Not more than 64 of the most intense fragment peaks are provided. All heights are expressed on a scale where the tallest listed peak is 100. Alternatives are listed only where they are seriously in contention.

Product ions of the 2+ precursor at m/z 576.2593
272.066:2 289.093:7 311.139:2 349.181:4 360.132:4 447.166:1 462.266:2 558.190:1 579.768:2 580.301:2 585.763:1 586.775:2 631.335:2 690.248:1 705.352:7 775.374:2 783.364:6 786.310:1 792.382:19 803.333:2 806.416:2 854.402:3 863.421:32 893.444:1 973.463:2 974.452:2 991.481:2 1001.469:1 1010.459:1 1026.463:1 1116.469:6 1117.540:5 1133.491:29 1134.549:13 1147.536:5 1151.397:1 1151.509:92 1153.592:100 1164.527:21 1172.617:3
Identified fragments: [(1151.509, "precursor"), (705.352, "y6"), (349.181, "y3"), (462.266, "y4"), (803.333, "b8"), (447.166, "b5"), (786.310, "b8-NH3"), (690.248, "b7")]
Assignment: M(+15.99)AGGNNELSSR
Posterior probability: 0.90
Elemental formula: C43H74N16O19S
Bond coverage: 3 of 10
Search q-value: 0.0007
Source protein: Sp140 nuclear body protein like 2 (Sp140l2, Q8C898)
Observed mass: 1150.504 Da

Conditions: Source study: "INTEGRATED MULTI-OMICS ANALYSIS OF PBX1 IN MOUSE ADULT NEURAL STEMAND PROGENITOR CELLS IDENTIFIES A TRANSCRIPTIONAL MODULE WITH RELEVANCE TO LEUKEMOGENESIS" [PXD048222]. Sample origin: Mus musculus. Digestion of the proteins employed trypsin. The spectra were recorded on timsTOF Pro 2. Multiply charged fragments may be listed at their singly charged m/z, since the data were charge-deconvoluted.